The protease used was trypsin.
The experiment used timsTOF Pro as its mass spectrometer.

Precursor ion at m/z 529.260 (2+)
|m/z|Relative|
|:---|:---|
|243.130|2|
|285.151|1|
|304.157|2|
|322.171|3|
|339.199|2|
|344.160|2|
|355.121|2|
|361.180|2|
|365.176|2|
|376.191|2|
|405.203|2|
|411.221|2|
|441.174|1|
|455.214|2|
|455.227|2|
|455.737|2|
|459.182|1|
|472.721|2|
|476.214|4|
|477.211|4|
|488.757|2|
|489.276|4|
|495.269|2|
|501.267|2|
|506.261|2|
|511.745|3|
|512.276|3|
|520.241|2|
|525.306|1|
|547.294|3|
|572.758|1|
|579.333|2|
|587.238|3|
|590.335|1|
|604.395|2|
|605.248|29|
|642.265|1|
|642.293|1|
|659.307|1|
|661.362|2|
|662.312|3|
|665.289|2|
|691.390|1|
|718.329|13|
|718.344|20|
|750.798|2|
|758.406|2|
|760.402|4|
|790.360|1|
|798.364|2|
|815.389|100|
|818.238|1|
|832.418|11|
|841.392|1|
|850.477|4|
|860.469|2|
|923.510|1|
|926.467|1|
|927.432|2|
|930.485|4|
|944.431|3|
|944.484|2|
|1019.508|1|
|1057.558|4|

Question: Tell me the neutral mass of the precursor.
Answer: 1056.505 Da, found by subtracting 1.00728 from the m/z and multiplying the difference by 2.

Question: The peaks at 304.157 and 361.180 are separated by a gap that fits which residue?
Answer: The gap amounts to 57.023; the matching residue is glycine (G) at residue mass 57.021.

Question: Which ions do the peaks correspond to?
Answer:
304.157  y2 +ER
361.180  y3 +G
476.214  y4 +D
605.248  y5 +E
718.344  y6 +L
815.389  y7 +P
944.431  y8 +E
472.721  y8 2+
243.130  b2 +LE
344.160  y3-NH3
459.182  y4-NH3
587.238  y5-H2O
798.364  y7-NH3
322.171  b3-H2O
455.214  int(PLED)

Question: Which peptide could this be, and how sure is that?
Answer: LEPLEDGER, probability 0.99